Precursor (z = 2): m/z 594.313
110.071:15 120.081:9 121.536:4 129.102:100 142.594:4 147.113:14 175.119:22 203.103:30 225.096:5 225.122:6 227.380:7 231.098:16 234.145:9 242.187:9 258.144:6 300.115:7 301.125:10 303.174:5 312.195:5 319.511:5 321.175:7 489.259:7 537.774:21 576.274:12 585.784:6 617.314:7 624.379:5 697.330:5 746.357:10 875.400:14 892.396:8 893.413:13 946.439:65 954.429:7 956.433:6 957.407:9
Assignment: LKAEEQWQR
Reliability: 99%
Theoretical neutral mass: 1186.6095 Da | Cleavages seen: 8 of 8 | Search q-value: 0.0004 | Observed mass: 1186.611 Da | Order not shown by the fragments: none
Matched peaks: 175.119 y(1) +R | 303.174 y(2) +Q | 489.259 y(3) +W | 617.314 y(4) +Q | 746.357 y(5) +E | 875.400 y(6) +E | 946.439 y(7) +A | 537.774 y(8)^2 +K | 242.187 b(2) +LK

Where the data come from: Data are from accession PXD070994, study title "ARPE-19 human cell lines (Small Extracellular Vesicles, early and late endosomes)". Species sampled: Homo sapiens. Conditions of this sample: strain: ARPE-19; material: late endosomes; genotype: wild type. The proteins underwent trypsin digestion. Acquired on Q Exactive HF.